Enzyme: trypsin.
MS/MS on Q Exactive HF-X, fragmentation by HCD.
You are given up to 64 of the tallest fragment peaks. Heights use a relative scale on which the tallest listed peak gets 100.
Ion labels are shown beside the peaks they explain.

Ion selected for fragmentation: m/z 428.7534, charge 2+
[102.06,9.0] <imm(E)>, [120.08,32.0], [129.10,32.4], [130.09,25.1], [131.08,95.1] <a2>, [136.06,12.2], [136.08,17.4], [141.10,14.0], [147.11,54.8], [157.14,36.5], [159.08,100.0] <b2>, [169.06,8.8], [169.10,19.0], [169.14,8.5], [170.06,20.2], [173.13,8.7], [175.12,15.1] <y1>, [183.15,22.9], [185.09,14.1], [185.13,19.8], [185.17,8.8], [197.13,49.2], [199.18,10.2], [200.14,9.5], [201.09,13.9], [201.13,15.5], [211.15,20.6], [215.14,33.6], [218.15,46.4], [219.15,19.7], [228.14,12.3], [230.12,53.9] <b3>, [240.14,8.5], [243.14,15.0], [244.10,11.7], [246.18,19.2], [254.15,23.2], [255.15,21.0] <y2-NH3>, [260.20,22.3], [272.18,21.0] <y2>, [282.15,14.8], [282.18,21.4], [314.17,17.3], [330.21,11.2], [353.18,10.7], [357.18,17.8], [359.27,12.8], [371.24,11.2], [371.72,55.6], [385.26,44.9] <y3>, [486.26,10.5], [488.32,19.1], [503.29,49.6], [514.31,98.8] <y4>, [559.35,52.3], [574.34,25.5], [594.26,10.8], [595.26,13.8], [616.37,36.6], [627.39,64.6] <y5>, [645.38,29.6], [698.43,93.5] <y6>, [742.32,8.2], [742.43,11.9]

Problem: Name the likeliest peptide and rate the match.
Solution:
* SAALELPR | 99%

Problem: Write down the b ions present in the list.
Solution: b2 and b3.

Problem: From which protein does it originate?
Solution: Short chain dehydrogenase (CKN69_00605, A0A5F0MHU1, Carnobacterium divergens), residues 139 to 146; it is shared, with other genes numbering 1.